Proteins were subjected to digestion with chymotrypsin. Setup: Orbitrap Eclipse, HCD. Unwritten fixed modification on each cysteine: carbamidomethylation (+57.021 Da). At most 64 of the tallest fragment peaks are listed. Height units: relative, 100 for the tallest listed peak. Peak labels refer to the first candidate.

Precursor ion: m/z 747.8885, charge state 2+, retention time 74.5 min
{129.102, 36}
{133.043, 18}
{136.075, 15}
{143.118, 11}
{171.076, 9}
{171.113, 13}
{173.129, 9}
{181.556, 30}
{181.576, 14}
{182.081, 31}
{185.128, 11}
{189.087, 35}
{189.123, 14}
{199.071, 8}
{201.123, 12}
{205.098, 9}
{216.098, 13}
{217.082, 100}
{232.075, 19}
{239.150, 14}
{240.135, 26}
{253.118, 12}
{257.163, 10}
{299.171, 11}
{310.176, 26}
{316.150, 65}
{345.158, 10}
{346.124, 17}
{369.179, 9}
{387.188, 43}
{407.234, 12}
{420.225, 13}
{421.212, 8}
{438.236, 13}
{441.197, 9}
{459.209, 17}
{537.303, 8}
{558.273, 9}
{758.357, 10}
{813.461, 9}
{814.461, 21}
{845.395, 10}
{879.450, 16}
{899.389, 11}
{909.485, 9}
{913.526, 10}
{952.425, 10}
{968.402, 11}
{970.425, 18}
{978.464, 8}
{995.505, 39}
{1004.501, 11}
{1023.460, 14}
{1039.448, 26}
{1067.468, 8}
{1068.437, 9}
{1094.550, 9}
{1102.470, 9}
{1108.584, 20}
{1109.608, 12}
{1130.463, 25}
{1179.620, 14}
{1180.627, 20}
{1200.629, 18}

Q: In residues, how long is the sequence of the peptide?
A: 13 residues long.

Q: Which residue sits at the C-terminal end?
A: Tyrosine, Y.

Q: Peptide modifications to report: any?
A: No reportable modification.

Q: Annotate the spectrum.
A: {"y1 +Y": 182.081, "y2 +K": 310.176, "y3 +Q": 438.236, "y4 +V": 537.303, "y8": 995.505, "y9 +I": 1108.584, "y10 +A": 1179.620, "b2 +SE": 217.082, "b3 +V": 316.150, "b4 +A": 387.188, "b8": 845.395, "y3-18": 420.225, "y3-17": 421.212, "b2-18": 199.071, "b4-18": 369.179, "a2": 189.087, "internal VA-28": 143.118, "internal VA": 171.113, "internal IS-28": 173.129, "internal AI": 185.128, "internal IS": 201.123, "internal QK": 257.163, "internal SEE": 346.124, "internal ISEE": 459.209, "imm. Y": 136.075}

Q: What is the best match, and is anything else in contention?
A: SEVAISEELVQKY
Est. probability: 99%

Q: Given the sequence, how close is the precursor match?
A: The theoretical m/z is 747.8879, which gives an error of +0.7 ppm.